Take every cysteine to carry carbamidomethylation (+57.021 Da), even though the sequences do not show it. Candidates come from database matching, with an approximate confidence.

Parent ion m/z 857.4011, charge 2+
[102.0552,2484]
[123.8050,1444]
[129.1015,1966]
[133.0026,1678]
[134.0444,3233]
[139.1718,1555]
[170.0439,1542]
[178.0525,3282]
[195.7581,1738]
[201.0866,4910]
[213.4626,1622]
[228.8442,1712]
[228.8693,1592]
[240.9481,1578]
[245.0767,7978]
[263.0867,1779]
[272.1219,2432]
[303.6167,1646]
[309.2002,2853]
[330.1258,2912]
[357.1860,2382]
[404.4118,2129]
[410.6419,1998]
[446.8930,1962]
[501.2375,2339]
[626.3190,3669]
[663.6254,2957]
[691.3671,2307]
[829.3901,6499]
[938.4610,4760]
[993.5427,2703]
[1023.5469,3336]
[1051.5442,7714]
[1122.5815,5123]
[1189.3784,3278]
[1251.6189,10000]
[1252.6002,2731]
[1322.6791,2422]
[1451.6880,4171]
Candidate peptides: {"AERPLNEQIAEAEED": 0.99}
Modifications: none | Calculated mass: 1712.7853 Da | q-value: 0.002 | From protein: Secretogranin-3 (SCG3, Q8WXD2) | Protein positions: 38-52 | Protein's organism: Homo sapiens | Precursor neutral mass: 1712.788 Da
Marked peaks:
- 102.0552: imm E
- 134.0444: y1
- 201.0866: b2
- 245.0767: y2-H2O
- 263.0867: y2
- 272.1219: int. AEA
- 330.1258: int. EAE
- 357.1860: b3
- 626.3190: b11²⁺
- 938.4610: b8
- 1023.5469: a9
- 1051.5442: b9
- 1122.5815: b10
- 1251.6189: b11
- 1322.6791: b12
- 1451.6880: b13

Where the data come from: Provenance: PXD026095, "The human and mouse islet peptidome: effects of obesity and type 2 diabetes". The study's record names Homo sapiens and Mus musculus. The workflow contained no protease digestion step. Spectrometer: Q Exactive.